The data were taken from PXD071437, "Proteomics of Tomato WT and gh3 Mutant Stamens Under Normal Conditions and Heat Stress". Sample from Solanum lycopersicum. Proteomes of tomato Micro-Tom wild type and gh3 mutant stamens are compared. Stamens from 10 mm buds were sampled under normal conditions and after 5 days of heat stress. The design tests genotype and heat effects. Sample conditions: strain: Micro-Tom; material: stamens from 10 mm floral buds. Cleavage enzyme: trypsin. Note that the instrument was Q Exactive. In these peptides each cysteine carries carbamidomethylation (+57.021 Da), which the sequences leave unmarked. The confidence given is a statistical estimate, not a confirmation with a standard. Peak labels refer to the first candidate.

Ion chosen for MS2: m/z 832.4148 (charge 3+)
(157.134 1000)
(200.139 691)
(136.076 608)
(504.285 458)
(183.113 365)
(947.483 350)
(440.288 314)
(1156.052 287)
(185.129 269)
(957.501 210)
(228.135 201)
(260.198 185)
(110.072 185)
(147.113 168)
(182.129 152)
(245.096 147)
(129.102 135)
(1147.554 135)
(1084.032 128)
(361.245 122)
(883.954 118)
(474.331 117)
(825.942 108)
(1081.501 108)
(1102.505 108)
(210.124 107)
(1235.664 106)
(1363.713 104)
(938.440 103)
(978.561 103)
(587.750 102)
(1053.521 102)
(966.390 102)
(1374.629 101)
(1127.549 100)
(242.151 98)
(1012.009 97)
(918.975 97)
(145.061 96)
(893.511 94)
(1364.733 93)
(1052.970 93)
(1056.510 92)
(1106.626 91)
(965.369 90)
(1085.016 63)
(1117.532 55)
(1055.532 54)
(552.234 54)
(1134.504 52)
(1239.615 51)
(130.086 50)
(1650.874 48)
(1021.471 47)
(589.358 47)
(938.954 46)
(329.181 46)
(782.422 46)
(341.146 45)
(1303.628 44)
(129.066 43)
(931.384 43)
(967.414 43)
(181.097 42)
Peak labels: internal-GA 129.066, y1-H2O 129.102, y1-NH3 130.086, internal-GS 145.061, y1 147.113, a2 157.134, b2 185.129, b3 242.151, y2 260.198, b4 329.181, y3 361.245, y4 474.331, y5 589.358, y13^2 782.422, y14^2 825.942, y16^2 918.975, y17^2 947.483, y8 978.561, y18^2 1012.009, y19^2 1055.532, y20^2 1084.032, y9 1106.626, y21^2 1127.549, y22-NH3^2 1147.554, y22^2 1156.052, y10 1235.664, y11 1363.713, y14 1650.874
Best match: AIGSGSEGADSSLQEQFNKDLTLK
Assignment confidence: 0.99
Also possible: none in contention
PTMs: none; Elemental formula: C105H171N29O41; Monoisotopic mass: 2494.2187 Da; Bonds covered: 18 of 23; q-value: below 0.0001; From protein: Proteasome subunit alpha type (LOC101266742, A0A3Q7HJJ7); Residues: 167-190; Precursor neutral mass: 2494.223 Da; Residues the ladder does not order: A1-I2, A9-D10, S12-L13, F17-K19